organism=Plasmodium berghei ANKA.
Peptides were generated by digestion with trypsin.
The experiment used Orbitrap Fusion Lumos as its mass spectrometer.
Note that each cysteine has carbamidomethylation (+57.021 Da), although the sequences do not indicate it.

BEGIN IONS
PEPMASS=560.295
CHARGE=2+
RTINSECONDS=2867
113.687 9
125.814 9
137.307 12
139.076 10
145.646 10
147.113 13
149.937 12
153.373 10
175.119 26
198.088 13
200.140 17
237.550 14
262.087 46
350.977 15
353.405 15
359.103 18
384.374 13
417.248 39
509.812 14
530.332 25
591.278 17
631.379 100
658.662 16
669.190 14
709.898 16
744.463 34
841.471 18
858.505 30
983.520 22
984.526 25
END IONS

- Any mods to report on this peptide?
  Yes, record oxidation on M1.

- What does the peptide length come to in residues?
  Peptide length = 9 residues.

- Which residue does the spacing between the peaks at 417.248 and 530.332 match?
  The step is 113.084; leucine or isoleucine (L/I) has residue mass 113.084 and matches it.

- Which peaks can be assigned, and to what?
  175.119 y1, 417.248 y3, 530.332 y4, 631.379 y5, 744.463 y6, 858.505 y7, 262.087 b2, 841.471 y7-NH3, 198.088 b2-CH4SO, 359.103 b3-NH3

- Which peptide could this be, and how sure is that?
  M[Oxidation]NNITILER (confident)

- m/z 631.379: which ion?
  The peak at m/z 631.379 is the ion y5, which here means the last 5 residues (TILER), charge 1+.

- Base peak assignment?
  The identity of the m/z 631.379 peak is y5: the last 5 residues (TILER), charge 1+.

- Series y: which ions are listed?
  y1, y3, y4, y5, y6 and y7.